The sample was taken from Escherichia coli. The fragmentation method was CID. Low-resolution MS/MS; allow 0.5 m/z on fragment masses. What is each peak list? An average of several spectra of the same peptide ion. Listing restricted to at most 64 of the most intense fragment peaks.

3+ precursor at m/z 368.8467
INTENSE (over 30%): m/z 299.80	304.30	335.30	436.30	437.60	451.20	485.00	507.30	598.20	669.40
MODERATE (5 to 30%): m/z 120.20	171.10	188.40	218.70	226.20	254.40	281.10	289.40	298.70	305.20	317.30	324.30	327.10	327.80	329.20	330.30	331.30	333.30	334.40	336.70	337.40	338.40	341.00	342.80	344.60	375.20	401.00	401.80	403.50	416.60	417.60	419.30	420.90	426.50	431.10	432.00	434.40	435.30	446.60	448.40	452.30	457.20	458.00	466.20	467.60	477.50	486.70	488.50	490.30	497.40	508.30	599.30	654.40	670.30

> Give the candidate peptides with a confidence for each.
HQVAAFM(ox)ER [98%]

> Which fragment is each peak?
120.20 imm F
218.70 b4(2+)
226.20 y3(2+)
254.40 b5(2+)
299.80 y4(2+)
304.30 y2
327.80 b6(2+)
335.30 y5(2+)
436.30 b4
451.20 y3
452.30 y3 M+1
507.30 b5
508.30 b5 M+1
598.20 y4
599.30 y4 M+1
654.40 b6
669.40 y5
670.30 y5 M+1

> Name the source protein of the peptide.
Phosphoenolpyruvate-dependent phosphotransferase system (ptsP, P37177), residues 729 to 737.

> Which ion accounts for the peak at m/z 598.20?
m/z 598.20: y4, the last 4 residues (FMER), charge 1+.

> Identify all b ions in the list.
b4, b5 and b6.

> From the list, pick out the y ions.
y2, y3, y4 and y5.